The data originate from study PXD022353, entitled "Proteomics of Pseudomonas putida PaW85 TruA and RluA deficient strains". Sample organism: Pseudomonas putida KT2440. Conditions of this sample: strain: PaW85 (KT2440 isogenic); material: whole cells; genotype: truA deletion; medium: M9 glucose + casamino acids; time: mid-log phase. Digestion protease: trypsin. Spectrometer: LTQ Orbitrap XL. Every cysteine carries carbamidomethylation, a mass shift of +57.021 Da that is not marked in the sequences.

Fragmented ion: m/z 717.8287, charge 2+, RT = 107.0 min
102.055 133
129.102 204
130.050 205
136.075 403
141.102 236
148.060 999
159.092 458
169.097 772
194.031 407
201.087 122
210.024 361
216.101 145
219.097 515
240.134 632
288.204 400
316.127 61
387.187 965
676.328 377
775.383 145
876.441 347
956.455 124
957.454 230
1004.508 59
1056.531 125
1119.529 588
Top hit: WEDGATVTGDDLR
Match confidence: 0.99
Modified residues: none
Elemental formula: C60H91N17O24
Share of listed intensity explained: 28%
Backbone bonds with an ion: 6 of 12
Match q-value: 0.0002
Taxon: Pseudomonas putida
Order taken from the database: W1-E2, G4-A5, T8-D11, L12-R13
Peak assignments: 288.204 (y2), 676.328 (y6), 775.383 (y7), 876.441 (y8), 1004.508 (y10), 1119.529 (y11), 316.127 (b2), 102.055 (immonium E), 159.092 (immonium W)